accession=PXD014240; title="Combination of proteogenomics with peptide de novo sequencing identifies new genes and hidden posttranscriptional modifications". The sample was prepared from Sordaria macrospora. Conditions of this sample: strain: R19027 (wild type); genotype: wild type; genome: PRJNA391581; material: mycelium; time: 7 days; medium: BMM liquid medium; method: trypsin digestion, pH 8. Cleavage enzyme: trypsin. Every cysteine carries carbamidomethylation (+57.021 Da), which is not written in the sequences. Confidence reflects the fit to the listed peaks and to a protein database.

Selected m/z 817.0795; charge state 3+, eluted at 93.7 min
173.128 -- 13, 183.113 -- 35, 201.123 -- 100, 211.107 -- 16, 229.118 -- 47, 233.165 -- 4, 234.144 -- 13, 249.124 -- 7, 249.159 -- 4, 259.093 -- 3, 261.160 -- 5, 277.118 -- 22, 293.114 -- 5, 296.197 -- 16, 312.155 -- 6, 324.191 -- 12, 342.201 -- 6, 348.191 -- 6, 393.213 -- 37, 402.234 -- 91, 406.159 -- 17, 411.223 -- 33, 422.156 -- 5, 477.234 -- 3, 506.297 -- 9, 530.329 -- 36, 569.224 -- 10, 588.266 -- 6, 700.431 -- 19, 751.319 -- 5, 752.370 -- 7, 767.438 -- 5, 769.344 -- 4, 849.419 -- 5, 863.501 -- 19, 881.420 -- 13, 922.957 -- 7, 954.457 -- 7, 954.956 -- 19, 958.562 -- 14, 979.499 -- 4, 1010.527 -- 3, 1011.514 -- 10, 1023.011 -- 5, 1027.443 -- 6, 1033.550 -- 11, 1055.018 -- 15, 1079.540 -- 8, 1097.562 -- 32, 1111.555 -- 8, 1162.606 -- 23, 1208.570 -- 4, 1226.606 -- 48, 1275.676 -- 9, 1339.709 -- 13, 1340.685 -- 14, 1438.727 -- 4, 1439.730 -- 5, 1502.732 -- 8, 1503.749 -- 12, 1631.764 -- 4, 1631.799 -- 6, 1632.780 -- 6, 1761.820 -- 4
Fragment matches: 234.144: y2, 402.234: y4, 530.329: y5, 700.431: y7, 863.501: y8, 1010.527: y9, 1097.562: y10, 1226.606: y11, 1631.799: y14, 954.457: y16^2, 229.118: b2, 342.201: b3, 1079.540: y10-H2O, 1162.606: y11-CH4SO, 211.107: b2-H2O, 324.191: b3-H2O, 411.223: b4-H2O, 201.123: a2, 233.165: internal LF-CO, 249.124: internal FE-CO, 259.093: internal EE, 261.160: internal LF, 277.118: internal FE, 293.114: internal EY, 348.191: internal SLF, 406.159: internal FEE, 422.156: internal EEY, 477.234: internal SLFE, 569.224: internal FEEY
Candidates, best first:
#1 EVISLFEEYIESM[Oxidation]YGIKPASK, secure
Modifications: oxidation on M13; Formula: C112H173N23O36S; Monoisotopic mass: 2448.2134 Da; Mass error: +1.3 ppm; Share of listed intensity explained: 64%; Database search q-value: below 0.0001; Taxon: Sordaria macrospora; Observed mass: 2448.217 Da; Order taken from the database: E1-V2, S4-L5, F6-E7, E8-I10, G15-I16, P18-A19, S20-K21